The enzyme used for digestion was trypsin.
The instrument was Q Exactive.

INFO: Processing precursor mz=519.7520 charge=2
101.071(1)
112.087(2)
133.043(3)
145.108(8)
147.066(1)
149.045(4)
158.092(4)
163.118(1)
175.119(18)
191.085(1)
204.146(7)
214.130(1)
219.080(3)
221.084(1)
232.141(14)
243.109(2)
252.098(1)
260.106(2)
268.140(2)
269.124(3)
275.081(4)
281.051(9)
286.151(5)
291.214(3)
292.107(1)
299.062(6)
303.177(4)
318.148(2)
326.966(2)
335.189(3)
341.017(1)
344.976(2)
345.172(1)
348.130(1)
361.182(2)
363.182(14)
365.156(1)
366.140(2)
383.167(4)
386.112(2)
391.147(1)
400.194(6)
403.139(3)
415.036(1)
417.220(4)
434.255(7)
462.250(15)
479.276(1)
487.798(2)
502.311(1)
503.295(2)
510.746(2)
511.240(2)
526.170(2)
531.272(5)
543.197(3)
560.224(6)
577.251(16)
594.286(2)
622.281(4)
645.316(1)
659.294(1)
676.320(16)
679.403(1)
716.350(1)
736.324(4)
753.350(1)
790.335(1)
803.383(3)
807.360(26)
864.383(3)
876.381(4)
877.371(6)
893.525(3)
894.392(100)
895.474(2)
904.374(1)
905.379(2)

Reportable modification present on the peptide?
Yes - an iTRAQ 4-plex tag on the N-terminus and carbamidomethylation on C4.

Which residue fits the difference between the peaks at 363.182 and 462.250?
Measured gap 99.068 versus residue mass 99.068: a match to valine (V).

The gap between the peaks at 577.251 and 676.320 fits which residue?
The peaks are 99.069 apart, matching valine (V) with residue mass 99.068.

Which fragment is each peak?
101.07 -> immonium Q, 112.09 -> immonium R-NH3, 133.04 -> immonium C(cam), 145.11 -> tag ion, 158.09 -> y1-NH3, 175.12 -> y1, 204.15 -> a1, 232.14 -> b1, 243.11 -> internal NQ, 260.11 -> internal VC(cam), 275.08 -> internal C(cam)N, 286.15 -> y2-NH3, 303.18 -> y2, 335.19 -> a2, 345.17 -> b2-H2O, 363.18 -> b2, 391.15 -> internal MVC(cam), 400.19 -> y3-NH3, 403.14 -> internal C(cam)NQ, 417.22 -> y3, 434.26 -> a3, 462.25 -> b3, 510.75 -> parent-H2O^2, 511.24 -> parent-NH3^2, 560.22 -> y4-NH3, 577.25 -> y4, 594.29 -> a4, 622.28 -> b4, 659.29 -> y5-NH3, 676.32 -> y5, 736.32 -> b5, 790.34 -> y6-NH3, 807.36 -> y6, 864.38 -> b6

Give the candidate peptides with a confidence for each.
(itraq4)-SMVC(cam)NQR
Confidence in the match: very high
Other contenders: n/a